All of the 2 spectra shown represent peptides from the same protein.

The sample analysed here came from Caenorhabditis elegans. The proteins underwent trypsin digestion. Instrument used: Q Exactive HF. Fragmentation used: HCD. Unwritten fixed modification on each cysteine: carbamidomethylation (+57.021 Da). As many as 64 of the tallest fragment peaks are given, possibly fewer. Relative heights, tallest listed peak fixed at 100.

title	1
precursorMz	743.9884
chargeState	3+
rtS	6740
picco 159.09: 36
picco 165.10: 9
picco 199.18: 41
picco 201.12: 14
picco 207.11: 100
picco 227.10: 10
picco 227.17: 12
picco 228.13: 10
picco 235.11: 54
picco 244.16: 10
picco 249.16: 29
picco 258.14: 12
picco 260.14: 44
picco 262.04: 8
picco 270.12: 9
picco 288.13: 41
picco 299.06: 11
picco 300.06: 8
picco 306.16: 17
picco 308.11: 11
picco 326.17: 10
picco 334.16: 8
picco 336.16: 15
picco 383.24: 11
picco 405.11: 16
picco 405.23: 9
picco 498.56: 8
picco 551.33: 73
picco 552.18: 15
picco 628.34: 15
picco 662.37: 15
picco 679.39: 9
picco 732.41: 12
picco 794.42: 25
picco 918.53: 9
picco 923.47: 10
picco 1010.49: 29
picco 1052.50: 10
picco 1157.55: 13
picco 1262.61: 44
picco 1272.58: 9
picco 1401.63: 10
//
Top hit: AYTWFCEDFSEDQPAHVK (99%)
Matched peaks:
y3 383.24
y5 551.33
y6 679.39
y7 794.42
y8 923.47
y9 1010.49
y10 1157.55
y11 1272.58
y12 1401.63
b2 235.11
b3 336.16
y6-NH3 662.37
a2 207.11
int. TW-CO 260.14
int. TW-H2O 270.12
int. TW 288.13
int. PAH 306.16
int. FC 308.11
int. WF 334.16
int. CED 405.11
int. FCED 552.18
W immonium 159.09

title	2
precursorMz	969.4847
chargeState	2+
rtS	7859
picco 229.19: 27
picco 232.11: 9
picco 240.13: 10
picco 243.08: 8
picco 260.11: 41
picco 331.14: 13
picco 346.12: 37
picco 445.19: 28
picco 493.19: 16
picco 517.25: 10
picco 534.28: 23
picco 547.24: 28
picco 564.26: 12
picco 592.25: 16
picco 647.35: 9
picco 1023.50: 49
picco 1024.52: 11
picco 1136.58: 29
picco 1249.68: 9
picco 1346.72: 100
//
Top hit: VCANFPILGSMTIQQMK (99%)
Matched peaks:
y4 534.28
y5 647.35
y9 1023.50
y10 1136.58
y12 1346.72
b2 260.11
b3 331.14
b4 445.19
b5 592.25
y4-NH3 517.25
a2 232.11
a5 564.26
int. CAN 346.12
int. CANF 493.19

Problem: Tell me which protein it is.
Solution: Nuclear Pore complex Protein (npp-9, Q86G90).

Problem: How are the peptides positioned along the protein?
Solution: VCANFPILGSMTIQQMK (349-365), AYTWFCEDFSEDQPAHVK (370-387).

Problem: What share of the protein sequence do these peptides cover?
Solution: 35 of its 884 residues (4%).